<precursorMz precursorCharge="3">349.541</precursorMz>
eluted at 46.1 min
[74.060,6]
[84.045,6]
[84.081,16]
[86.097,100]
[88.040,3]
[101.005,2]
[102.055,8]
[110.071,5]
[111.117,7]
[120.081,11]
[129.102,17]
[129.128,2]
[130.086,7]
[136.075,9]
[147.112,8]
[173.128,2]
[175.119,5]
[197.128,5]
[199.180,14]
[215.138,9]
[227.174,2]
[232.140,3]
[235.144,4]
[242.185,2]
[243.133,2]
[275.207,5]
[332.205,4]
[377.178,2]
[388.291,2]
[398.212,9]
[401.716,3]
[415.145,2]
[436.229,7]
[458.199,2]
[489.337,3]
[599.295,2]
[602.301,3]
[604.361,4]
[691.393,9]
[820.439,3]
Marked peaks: 147.112 (y(1)) | 74.060 (y(1)++) | 275.207 (y(2)) | 388.291 (y(3)) | 489.337 (y(4)) | 604.361 (y(5)) | 691.393 (y(6)) | 820.439 (y(7)) | 227.174 (b(2)) | 129.102 (y(1)-H2O) | 130.086 (y(1)-NH3) | 401.716 (y(7)-H2O++) | 199.180 (a(2)) | 197.128 (int. TI-H2O) | 215.138 (int. TI) | 242.185 (int. IK) | 243.133 (int. LE) | 84.045 (imm(E-H2O)) | 84.081 (imm(K-NH3)) | 86.097 (imm(L/I)) | 88.040 (imm(D)) | 102.055 (imm(E))
Best match: LLESDTIKK (0.99)
Matched intensity: 75%
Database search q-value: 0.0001
Neutral mass: 1045.601 Da
Order not shown by the fragments: none

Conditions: Species sampled: Saccharomyces cerevisiae. Sample conditions: material: whole cell lysate, affinity pulldown eluate; medium: YPD; time: mid-exponential phase. The peptides come from proteins digested with trypsin. What were the spectra measured on? Q Exactive.